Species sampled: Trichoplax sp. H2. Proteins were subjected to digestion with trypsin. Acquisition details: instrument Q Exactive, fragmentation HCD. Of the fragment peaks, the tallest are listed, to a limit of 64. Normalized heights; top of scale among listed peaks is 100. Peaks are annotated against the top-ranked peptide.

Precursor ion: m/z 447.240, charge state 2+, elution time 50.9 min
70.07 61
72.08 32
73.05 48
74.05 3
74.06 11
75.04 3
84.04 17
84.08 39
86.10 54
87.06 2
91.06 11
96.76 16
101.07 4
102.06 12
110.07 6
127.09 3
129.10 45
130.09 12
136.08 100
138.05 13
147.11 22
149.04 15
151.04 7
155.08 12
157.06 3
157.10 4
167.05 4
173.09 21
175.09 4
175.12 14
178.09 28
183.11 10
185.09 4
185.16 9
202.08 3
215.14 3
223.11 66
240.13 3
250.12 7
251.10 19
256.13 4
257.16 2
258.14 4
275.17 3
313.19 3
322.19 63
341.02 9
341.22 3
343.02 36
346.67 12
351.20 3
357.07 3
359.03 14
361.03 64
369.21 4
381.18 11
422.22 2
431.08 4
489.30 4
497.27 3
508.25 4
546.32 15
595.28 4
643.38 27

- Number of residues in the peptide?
  Its length is 8 residues.

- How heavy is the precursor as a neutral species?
  It comes to 892.465 Da, via (m/z − 1.00728) × 2.

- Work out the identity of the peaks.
  147.11 is y1 +K, 275.17 is y2 +Q, 489.30 is y4 +TI, 546.32 is y5 +G, 643.38 is y6 +P, 322.19 is y6²⁺, 251.10 is b2 +YS, 129.10 is y1-H2O, 130.09 is y1-NH3, 257.16 is y2-H2O, 258.14 is y2-NH3, 313.19 is y6-H2O²⁺, 223.11 is a2, 127.09 is int. PG-CO, 155.08 is int. PG, 157.10 is int. SP-CO, 185.09 is int. SP, 215.14 is int. TI, 256.13 is int. PGT, 369.21 is int. PGTI, 497.27 is int. PGTIQ, 70.07 is imm P, 74.06 is imm T, 84.04 is imm Q-NH3, 84.08 is imm K-NH3, 86.10 is imm L/I, 101.07 is imm Q, 136.08 is imm Y

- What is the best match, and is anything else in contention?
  {"YSPGTIQK": "95%"}

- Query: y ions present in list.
  y1, y2, y4, y5 and y6.